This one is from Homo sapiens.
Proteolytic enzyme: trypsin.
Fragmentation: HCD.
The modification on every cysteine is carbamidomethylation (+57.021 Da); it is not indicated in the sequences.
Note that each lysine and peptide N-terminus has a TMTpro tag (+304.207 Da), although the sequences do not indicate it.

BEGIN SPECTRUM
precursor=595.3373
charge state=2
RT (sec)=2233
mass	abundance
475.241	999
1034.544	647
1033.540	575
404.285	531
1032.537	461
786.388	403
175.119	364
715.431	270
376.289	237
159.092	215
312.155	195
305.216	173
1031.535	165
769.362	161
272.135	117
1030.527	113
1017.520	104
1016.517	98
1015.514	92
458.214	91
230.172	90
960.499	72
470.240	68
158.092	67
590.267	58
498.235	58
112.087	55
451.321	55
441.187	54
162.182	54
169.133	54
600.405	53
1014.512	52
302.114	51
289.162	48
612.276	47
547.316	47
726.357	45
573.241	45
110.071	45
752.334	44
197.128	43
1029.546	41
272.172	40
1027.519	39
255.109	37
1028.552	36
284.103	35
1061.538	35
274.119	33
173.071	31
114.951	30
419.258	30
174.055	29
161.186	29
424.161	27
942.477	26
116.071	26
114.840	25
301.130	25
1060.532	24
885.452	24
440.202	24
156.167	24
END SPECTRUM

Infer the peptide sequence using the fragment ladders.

Given a precursor m/z of 595.3373 and a charge of 2+, the neutral mass equals 1188.660 Da.

Start at 19.018 (water plus a proton) and follow the y series from the C-terminus:
y1 175.119: +156.101 = R
y2 289.162: +114.043 = N
y3 475.241: +186.079 = W
y4 590.267: +115.026 = D
y6 786.388: +196.121 = a mass that would fit P + V
Delta mass, final y ion to intact peptide (MH+): 403.28 = V with the terminal +304.21

b ladder as read from the N-terminus, with a proton (1.007) as the base:
b1 404.285: +403.278 = V with the terminal +304.21
b3 600.405: +196.120 = a mass that would fit P + V
b4 715.431: +115.026 = D
End of the b ladder to MH+ - H2O: 456.23 = an unresolved gap

Reading, N- to C-terminus: V[gap 196.120]DWNR (unresolved stretches are given as masses).

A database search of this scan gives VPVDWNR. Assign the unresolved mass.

PV weighs 196.121, for the gap of 196.120.
The peptide's calculated mass is 1188.658 Da.

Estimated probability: 99%
Identified fragments: 475.241: y3, 404.285: b1, 786.388: y6, 175.119: y1, 715.431: b4, 376.289: a1, 159.092: Imm-W, 312.155: PVD internal, 305.216: tag ion, 769.362: y6-NH3, 272.135: y2-NH3, 458.214: y3-NH3, 158.092: y1-NH3, 590.267: y4, 498.235: PVDW internal, 112.087: Imm-R-NH3, 169.133: PV-CO internal, 600.405: b3, 302.114: DW internal, 289.162: y2, 612.276: PVDWN internal, 573.241: y4-NH3, 197.128: PV internal, 274.119: DW-CO internal, 301.130: WN internal